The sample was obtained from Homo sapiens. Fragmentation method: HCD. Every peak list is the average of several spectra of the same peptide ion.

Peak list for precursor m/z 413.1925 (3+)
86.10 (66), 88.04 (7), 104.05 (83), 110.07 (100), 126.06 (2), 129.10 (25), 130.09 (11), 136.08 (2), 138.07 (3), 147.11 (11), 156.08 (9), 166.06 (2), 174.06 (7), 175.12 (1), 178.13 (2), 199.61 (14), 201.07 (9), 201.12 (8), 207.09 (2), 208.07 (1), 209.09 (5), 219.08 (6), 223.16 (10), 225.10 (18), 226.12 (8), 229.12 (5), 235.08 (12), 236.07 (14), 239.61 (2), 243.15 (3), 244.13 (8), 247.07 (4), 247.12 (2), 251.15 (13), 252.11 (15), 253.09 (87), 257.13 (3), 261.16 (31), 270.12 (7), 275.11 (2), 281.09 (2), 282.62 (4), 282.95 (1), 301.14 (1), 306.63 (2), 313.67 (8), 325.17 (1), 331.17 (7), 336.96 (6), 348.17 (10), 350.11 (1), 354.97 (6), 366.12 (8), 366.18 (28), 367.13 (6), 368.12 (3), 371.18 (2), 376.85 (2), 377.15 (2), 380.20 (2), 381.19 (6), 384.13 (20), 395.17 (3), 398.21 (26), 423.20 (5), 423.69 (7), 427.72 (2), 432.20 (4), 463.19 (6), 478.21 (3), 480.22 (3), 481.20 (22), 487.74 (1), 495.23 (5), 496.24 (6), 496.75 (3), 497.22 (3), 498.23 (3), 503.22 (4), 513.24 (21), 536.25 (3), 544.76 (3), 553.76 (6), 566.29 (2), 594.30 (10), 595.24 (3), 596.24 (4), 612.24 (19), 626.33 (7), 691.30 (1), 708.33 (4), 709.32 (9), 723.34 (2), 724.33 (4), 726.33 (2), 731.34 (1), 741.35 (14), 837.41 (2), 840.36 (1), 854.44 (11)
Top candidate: MDHLDIDHNK, 0.99
Modified residues: none | Elemental formula: C51H80N16O18S | Calculated mass: 1236.5557 Da | Matched intensity: 78% | Cleavages seen: 9 of 9 | Organism: Homo sapiens | Order taken from the database: none
Annotated peaks:
y1	147.11
y2	261.16
y3	398.21
y3²⁺	199.61
y4	513.24
y4²⁺	257.13
y5	626.33
y5²⁺	313.67
y6	741.35
y6²⁺	371.18
y7	854.44
y7²⁺	427.72
y8³⁺	331.17
y9²⁺	553.76
b2	247.07
b3	384.13
b4	497.22
b5	612.24
b5²⁺	306.63
b7	840.36
y1-H2O	129.10
y1-NH3	130.09
y2-H2O	243.15
y2-NH3	244.13
y3-H2O	380.20
y3-NH3	381.19
y4-H2O	495.23
y6-H2O	723.34
y6-NH3	724.33
y7-NH3	837.41
y8-NH3²⁺	487.74
y9-H2O²⁺	544.76
b3-H2O	366.12
a2	219.08
LD-CO internal	201.12
HL-CO internal	223.16
DH-CO internal	225.10
LD internal	229.12
HL internal	251.15
HN internal	252.11
DH internal	253.09
DHL internal	366.18
DHN internal	367.13
IDHN internal	480.22
DHLD internal	481.20
Imm-L/I	86.10
Imm-D	88.04
Imm-M	104.05
Imm-H	110.07